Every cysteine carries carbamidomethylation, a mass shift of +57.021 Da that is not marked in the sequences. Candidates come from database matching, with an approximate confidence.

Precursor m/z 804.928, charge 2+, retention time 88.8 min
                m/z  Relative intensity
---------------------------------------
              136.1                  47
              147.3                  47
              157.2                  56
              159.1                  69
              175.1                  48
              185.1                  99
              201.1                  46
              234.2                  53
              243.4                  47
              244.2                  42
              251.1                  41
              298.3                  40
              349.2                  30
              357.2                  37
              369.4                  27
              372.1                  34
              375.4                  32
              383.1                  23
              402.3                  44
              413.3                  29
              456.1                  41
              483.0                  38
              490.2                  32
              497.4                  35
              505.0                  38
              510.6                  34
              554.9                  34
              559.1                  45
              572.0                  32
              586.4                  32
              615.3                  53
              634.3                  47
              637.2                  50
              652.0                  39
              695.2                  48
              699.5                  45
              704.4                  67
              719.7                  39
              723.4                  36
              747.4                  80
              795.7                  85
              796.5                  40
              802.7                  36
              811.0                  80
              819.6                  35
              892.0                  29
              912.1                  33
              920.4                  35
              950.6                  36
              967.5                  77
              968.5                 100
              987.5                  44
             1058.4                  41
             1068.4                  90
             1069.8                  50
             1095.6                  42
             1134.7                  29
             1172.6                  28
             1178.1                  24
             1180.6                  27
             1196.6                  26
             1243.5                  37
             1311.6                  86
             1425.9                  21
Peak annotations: 185.1 = b2, 1068.4 = y10, 1311.6 = y12, 795.7 = precursor-H2O^2+, 747.4 = y7, 967.5 = y9, 157.2 = a2, 234.2 = y2, 136.1 = imm(Y), 147.3 = y1, 634.3 = y6, 699.5 = b7, 298.3 = b3, 349.2 = y3, 413.3 = b4, 1172.6 = b11-NH3, 1196.6 = y11
Plausible peptides:
1. LALDQTGYLTIADSK - 0.99
Modifications: none | Molecular formula: C71H117N17O25 | Monoisotopic mass: 1607.8407 Da | Intensity explained: 33% | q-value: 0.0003 | From protein: Uncharacterized protein si:dkey-182g1.2 isoform X1 (si:dkey-182g1.2, A0AB32TFE9) | Residues: 211-225 | Protein's organism: Danio rerio

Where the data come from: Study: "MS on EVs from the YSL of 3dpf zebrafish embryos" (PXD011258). Sample organism: Danio rerio. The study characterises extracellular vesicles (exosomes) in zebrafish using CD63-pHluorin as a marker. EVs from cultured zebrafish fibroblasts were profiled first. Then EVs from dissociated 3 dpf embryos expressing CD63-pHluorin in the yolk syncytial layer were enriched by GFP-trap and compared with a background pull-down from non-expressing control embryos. The digesting enzyme was trypsin. Acquisition: HCD on LTQ Orbitrap. MS2 resolution: low (0.5 m/z tolerance).